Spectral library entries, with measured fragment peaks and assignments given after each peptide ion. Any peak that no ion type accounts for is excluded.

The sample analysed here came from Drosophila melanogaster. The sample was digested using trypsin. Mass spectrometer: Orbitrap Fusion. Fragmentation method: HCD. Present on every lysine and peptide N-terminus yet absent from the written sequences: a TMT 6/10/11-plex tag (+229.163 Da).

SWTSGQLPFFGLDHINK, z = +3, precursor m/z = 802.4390
120.081 = 6 immonium F | 186.087 = 4 int GQ | 217.134 = 15 int PF-CO
223.155 = 6 int HI-CO | 225.098 = 3 int DH-CO | 230.170 = 36 whole tag
245.129 = 12 int PF | 251.150 = 3 int HI | 253.093 = 8 int DH
273.119 = 3 int SGQ | 289.207 = 3 a_1 | 317.202 = 10 b_1
366.177 = 5 int LDH | 370.734 = 10 y_4++ | 376.276 = 18 y_1
392.197 = 3 int PFF | 423.199 = 4 int GLDH | 428.248 = 3 y_5++
433.208 = 3 int FGLD | 449.218 = 5 int PFFG | 473.292 = 6 y_2-NH3
475.287 = 3 a_2 | 490.320 = 100 y_2 | 503.282 = 10 b_2
513.301 = 4 y_7++ | 586.836 = 5 y_8++ | 603.403 = 35 y_3
604.330 = 16 b_3 | 677.331 = 6 int PFFGLD | 691.362 = 15 b_4
708.896 = 6 y_10++ | 709.398 = 8 y_10++ iso1 | 740.463 = 26 y_4
748.383 = 17 b_5 | 848.448 = 19 a_6 | 855.490 = 14 y_5
876.443 = 75 b_6 | 961.532 = 8 a_7 | 968.574 = 3 y_6
989.527 = 43 b_7 | 1025.595 = 11 y_7 | 1172.664 = 5 y_8
1233.649 = 4 b_9 | 1234.651 = 4 b_9 iso1 | 1319.733 = 3 y_9
1416.786 = 6 y_10 | 1417.789 = 7 y_10 iso1
Confidence in the match: 99%

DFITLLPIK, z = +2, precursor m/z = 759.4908
120.081 = 4 immonium F | 183.149 = 2 int LP-CO | 197.128 = 2 int IT-H2O
211.144 = 1 int LP | 215.139 = 2 int IT | 230.170 = 30 whole tag
344.196 = 2 int FIT-H2O | 345.197 = 30 b_1 | 362.207 = 2 int FIT
376.275 = 41 y_1 | 464.270 = 14 a_2 | 489.359 = 6 y_2
492.265 = 35 b_2 | 568.401 = 1 y_3-H2O | 577.354 = 11 a_3
586.412 = 100 y_3 | 605.349 = 28 b_3 | 678.402 = 3 a_4
688.387 = 13 b_4-H2O | 699.496 = 25 y_4 | 706.397 = 43 b_4
750.484 = 3 parent-H2O++ | 791.486 = 8 a_5 | 801.471 = 15 b_5-H2O
812.581 = 9 y_5 | 819.481 = 48 b_5 | 904.570 = 5 a_6
913.628 = 16 y_6 | 932.565 = 36 b_6 | 1026.712 = 4 y_7
1029.619 = 1 b_7 | 1142.701 = 2 b_8 | 1173.780 = 3 y_8
Confidence in the match: 99%

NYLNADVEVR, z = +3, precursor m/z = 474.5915
136.076 = 14 immonium Y | 158.093 = 10 y_1-NH3 | 159.077 = 1 int AD-CO
175.119 = 21 y_1 | 186.088 = 5 int NA | 187.072 = 1 int AD
187.108 = 6 int DV-CO | 201.124 = 5 int VE-CO | 211.108 = 1 int VE-H2O
215.103 = 4 int DV | 229.119 = 6 int VE | 230.171 = 10 whole tag
257.161 = 8 y_2-NH3 | 274.188 = 39 y_2 | 286.140 = 2 int ADV
301.115 = 3 int NAD | 316.219 = 9 a_1 | 344.146 = 3 int DVE
344.213 = 71 b_1 | 385.220 = 4 y_3-H2O | 386.204 = 2 y_3-NH3
403.230 = 21 y_3 | 415.183 = 2 int ADVE | 479.282 = 46 a_2
485.273 = 1 y_4-NH3 | 502.300 = 35 y_4 | 507.277 = 100 b_2
592.367 = 5 a_3 | 599.316 = 1 y_5-H2O | 600.299 = 2 y_5-NH3
617.327 = 21 y_5 | 620.362 = 22 b_3 | 688.364 = 12 y_6
706.411 = 2 a_4 | 734.406 = 14 b_4 | 785.380 = 6 y_7-NH3
802.408 = 13 y_7 | 903.444 = 7 b_6-NH3 | 920.470 = 3 b_6
Confidence in the match: 99%

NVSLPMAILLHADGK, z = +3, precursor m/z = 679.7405
181.108 = 6 int HA-CO | 201.106 = 3 int PM-CO | 209.103 = 11 int HA
223.155 = 3 int LH-CO | 229.100 = 7 int PM | 230.170 = 32 whole tag
251.150 = 8 int LH | 300.137 = 18 int PMA | 324.130 = 4 int HAD
344.213 = 10 b_1 | 376.275 = 17 y_1 | 378.713 = 33 y_5++
413.221 = 4 int LPMA | 415.286 = 6 a_2 | 433.297 = 70 y_2
443.281 = 13 b_2 | 512.303 = 7 b_3-H2O | 530.313 = 30 b_3
548.324 = 48 y_3 | 615.402 = 9 a_4 | 619.361 = 84 y_4
625.387 = 12 b_4-H2O | 643.397 = 100 b_4 | 756.420 = 54 y_5
843.497 = 3 a_6 | 869.504 = 22 y_6 | 871.490 = 25 b_6
914.533 = 6 a_7 | 942.528 = 66 b_7 | 982.589 = 8 y_7
1055.611 = 28 b_8 | 1168.695 = 14 b_9 | 1169.698 = 15 b_9 iso1
1281.780 = 5 b_10 | 1282.781 = 7 b_10 iso1
Confidence in the match: 90%

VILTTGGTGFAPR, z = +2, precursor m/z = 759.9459
120.081 = 11 immonium F | 158.092 = 5 y_1-NH3 | 175.119 = 13 y_1
216.098 = 8 int TGG | 230.170 = 100 whole tag | 255.145 = 33 y_2-NH3
272.172 = 15 y_2 | 301.244 = 49 a_1 | 326.182 = 8 y_3-NH3
329.238 = 75 b_1 | 343.209 = 4 y_3 | 414.328 = 9 a_2
442.323 = 43 b_2 | 547.299 = 5 y_5 | 555.407 = 26 b_3
638.444 = 4 b_4-H2O | 656.455 = 15 b_4 | 705.368 = 4 y_7
757.502 = 7 b_5 | 762.389 = 13 y_8 | 814.524 = 5 b_6
863.437 = 18 y_9 | 871.545 = 7 b_7 | 964.485 = 32 y_10
972.593 = 5 b_8 | 1011.604 = 4 b_9-H2O | 1029.614 = 14 b_9
1077.568 = 36 y_11 | 1148.688 = 5 a_10 | 1176.682 = 8 b_10
1190.653 = 46 y_12 | 1247.720 = 5 b_11
Confidence in the match: 99%

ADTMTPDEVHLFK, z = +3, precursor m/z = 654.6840
185.092 = 2 int PD-CO | 209.140 = 2 int VH-CO | 213.087 = 16 int PD
223.156 = 14 int HL-CO | 230.170 = 25 whole tag | 237.135 = 6 int VH
251.150 = 14 int HL | 273.213 = 3 a_1 | 301.208 = 4 b_1
314.135 = 6 int TPD | 342.130 = 19 int PDE | 348.167 = 2 int EVH-H2O
350.219 = 2 int VHL | 366.177 = 3 int EVH | 376.276 = 37 y_1
387.248 = 17 y_4++ | 416.235 = 19 b_2 | 441.199 = 3 int PDEV
443.178 = 2 int TPDE | 489.288 = 2 a_3 | 499.272 = 1 b_3-H2O
517.283 = 18 b_3 | 523.345 = 100 y_2 | 578.258 = 2 int PDEVH
607.344 = 2 y_8++ | 620.329 = 7 a_4 | 630.313 = 2 b_4-H2O
636.429 = 73 y_3 | 648.324 = 35 b_4 | 663.815 = 5 b_10++
691.342 = 1 int PDEVHL | 721.377 = 9 a_5 | 731.361 = 12 b_5-H2O
749.372 = 58 b_5 | 773.489 = 27 y_4 | 872.558 = 3 y_5
943.441 = 1 b_7-H2O | 961.452 = 30 b_7 | 1062.500 = 7 a_8
1072.484 = 2 b_8-H2O | 1090.495 = 41 b_8 | 1161.568 = 5 a_9
1189.563 = 21 b_9 | 1213.680 = 4 y_8
Confidence in the match: 99%